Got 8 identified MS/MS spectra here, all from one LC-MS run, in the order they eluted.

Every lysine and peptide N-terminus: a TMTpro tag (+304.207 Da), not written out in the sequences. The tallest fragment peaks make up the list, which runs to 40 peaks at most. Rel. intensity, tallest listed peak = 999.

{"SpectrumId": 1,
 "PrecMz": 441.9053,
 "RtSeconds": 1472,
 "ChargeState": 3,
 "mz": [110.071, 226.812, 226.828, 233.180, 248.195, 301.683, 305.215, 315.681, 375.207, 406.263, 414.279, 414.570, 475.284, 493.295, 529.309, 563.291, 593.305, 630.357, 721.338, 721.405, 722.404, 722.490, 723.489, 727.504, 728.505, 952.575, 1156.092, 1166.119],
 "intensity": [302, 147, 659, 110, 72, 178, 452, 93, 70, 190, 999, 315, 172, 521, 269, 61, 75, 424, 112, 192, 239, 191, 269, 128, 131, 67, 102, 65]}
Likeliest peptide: TSHTSIM[Oxidation]AR (high)
Ions assigned: y5 593.305, b1 406.263, b2 493.295, b3 630.357, b3^2 315.681, y5-CH4SO 529.309, b2-H2O 475.284, imm(H) 110.071, cleaved tag 305.215

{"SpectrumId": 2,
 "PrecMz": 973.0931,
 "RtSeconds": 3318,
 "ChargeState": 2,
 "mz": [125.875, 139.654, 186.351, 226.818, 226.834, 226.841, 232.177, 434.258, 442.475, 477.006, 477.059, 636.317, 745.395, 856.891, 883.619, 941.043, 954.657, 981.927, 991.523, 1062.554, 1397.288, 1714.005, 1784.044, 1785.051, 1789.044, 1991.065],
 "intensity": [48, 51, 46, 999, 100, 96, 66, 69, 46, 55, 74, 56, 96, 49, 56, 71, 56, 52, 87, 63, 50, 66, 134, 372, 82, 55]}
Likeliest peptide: ESDELIAKK (high)
Ions assigned: y2 883.619, y3 954.657, b1 434.258, b3 636.317, b6 991.523, b7 1062.554

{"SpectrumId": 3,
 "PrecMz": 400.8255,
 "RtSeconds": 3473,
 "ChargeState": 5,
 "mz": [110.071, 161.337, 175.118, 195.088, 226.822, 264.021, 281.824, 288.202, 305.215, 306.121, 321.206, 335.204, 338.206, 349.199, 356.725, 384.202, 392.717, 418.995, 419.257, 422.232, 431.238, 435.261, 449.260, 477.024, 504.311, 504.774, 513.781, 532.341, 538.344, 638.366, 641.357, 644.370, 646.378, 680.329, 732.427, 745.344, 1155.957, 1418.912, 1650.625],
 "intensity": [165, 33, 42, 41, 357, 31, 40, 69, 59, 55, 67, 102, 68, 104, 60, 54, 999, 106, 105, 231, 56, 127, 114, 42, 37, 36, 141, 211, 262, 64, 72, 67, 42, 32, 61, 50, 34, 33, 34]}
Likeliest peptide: NLHDIELEGHHLIR (very high)
Ions assigned: y1 175.118, y2 288.202, y4 538.344, y5^2 338.206, y6 732.427, y7^2 431.238, b1 419.257, b2 532.341, b3^2 335.204, b4^2 392.717, b5^2 449.260, b6^2 513.781, y7-H2O^2 422.232, b4-NH3^2 384.202, b6-H2O^2 504.774, int. GH 195.088, imm(H) 110.071, cleaved tag 305.215

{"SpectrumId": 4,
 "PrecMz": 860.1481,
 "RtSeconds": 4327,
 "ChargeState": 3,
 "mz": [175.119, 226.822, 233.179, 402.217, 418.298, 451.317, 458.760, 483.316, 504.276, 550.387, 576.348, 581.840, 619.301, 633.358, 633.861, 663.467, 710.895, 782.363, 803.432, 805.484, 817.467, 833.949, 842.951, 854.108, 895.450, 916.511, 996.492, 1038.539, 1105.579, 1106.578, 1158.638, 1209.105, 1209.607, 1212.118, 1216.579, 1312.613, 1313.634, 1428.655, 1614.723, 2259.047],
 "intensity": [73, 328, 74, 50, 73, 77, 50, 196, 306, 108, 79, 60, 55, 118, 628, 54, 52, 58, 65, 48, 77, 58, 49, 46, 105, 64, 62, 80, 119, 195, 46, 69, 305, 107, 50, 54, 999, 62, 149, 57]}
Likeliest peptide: QNAQGIIELQGDSDAAIVK (high)
Ions assigned: y1 451.317, y2 550.387, y3 663.467, y11^2 710.895, b5 803.432, b6 916.511, b8 1158.638
Likely also present: LKDGEDPGYTLYDLSER, charge 3, m/z 860.45; its peaks: y1 175.119, y4 504.276, y5 619.301, y6 782.363, y7 895.450, y8 996.492, y10 1216.579, y11 1313.634, y12 1428.655, y14 1614.723

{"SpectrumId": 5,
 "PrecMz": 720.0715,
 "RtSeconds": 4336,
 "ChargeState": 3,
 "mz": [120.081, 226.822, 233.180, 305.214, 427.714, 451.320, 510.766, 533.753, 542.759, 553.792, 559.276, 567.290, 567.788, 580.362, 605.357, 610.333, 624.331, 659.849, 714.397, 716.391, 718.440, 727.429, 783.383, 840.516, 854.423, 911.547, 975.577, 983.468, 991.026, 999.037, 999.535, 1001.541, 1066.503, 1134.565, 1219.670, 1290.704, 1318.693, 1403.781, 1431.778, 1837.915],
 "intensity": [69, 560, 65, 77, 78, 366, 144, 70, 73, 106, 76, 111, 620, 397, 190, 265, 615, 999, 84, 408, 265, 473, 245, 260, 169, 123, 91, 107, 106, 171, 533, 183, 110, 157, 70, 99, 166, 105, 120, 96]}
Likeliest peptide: DRSVEENLALFEK (very high)
Ions assigned: y1 451.320, y2 580.362, y3 727.429, y4 840.516, y5 911.547, b6^2 510.766, b7 1134.565, b7^2 567.788, b8^2 624.331, b9 1318.693, b9^2 659.849, b10 1431.778, b10^2 716.391, b7-NH3^2 559.276, a9 1290.704, a10 1403.781, precursor-NH3^3 714.397, imm(F) 120.081, cleaved tag 305.214

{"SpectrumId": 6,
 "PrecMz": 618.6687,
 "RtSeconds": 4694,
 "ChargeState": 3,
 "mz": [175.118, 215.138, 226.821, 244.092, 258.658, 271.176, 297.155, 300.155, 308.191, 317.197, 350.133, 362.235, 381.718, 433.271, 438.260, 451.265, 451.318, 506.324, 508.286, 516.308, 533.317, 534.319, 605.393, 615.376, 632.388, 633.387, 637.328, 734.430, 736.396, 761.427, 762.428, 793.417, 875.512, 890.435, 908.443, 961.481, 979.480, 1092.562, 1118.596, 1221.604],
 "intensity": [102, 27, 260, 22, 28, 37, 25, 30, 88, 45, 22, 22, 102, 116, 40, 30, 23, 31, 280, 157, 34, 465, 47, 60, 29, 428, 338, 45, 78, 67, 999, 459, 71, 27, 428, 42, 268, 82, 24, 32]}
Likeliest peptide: GATVELADGVEGYLR (very high)
Ions assigned: y1 175.118, y3 451.265, y4 508.286, y5 637.328, y6 736.396, y7 793.417, y8 908.443, y9 979.480, y10 1092.562, y11 1221.604, b1 362.235, b2 433.271, b3 534.319, b4 633.387, b5 762.428, b6 875.512, b9 1118.596, y2-NH3 271.176, y8-H2O 890.435, b3-H2O 516.308, b4-H2O 615.376, a3 506.324, a4 605.393, a5 734.430, int. ADG 244.092, int. LAD 300.155, int. EGY 350.133

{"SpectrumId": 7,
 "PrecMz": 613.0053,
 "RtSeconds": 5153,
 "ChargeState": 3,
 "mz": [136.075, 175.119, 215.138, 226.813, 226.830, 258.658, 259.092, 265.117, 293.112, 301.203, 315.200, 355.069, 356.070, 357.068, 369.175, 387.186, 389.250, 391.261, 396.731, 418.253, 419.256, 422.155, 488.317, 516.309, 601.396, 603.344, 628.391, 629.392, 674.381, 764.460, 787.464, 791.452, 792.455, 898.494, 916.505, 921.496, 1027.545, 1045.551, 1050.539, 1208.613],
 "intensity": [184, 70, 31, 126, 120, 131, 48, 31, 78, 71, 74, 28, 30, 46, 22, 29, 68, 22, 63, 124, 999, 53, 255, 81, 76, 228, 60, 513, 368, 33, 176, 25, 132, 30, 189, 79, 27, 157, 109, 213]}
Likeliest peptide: NPLYEEIADVTIR (very high)
Ions assigned: y1 175.119, y3 389.250, y4 488.317, y5 603.344, y6 674.381, y7 787.464, y8 916.505, y9 1045.551, y10 1208.613, b1 419.256, b2 516.309, b3 629.392, b4 792.455, b5 921.496, b6 1050.539, y8-H2O 898.494, y9-H2O 1027.545, a1 391.261, a3 601.396, a4 764.460, int. TI 215.138, int. EE 259.092, int. YE-CO 265.117, int. YE 293.112, int. ADVT 387.186, int. YEE 422.155, imm(Y) 136.075

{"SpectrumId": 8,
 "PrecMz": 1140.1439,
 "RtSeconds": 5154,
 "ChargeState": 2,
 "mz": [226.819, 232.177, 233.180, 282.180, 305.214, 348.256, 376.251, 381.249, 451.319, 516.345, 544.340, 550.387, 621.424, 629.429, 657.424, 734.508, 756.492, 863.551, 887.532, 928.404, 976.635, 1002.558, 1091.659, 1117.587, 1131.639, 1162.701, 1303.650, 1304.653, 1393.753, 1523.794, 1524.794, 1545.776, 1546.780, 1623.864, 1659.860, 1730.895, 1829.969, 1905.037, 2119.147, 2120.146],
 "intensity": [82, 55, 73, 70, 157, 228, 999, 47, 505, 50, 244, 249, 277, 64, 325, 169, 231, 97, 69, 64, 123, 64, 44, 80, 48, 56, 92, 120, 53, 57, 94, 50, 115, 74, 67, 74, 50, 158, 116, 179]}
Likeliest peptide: APAIVMDDADLELAVK (very high)
Ions assigned: y1 451.319, y2 550.387, y3 621.424, y4 734.508, y5 863.551, y6 976.635, y7 1091.659, y8 1162.701, y11 1523.794, b1 376.251, b3 544.340, b4 657.424, b5 756.492, b6 887.532, b7 1002.558, b8 1117.587, b10 1303.650, b12 1545.776, a1 348.256, a3 516.345, a4 629.429, precursor-NH3^2 1131.639, int. PAI 282.180, int. PAIV 381.249, cleaved tag 305.214, b10 isotope 1304.653, y11 isotope 1524.794

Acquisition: The proteins underwent trypsin digestion. The measurements were made on Orbitrap Fusion Lumos.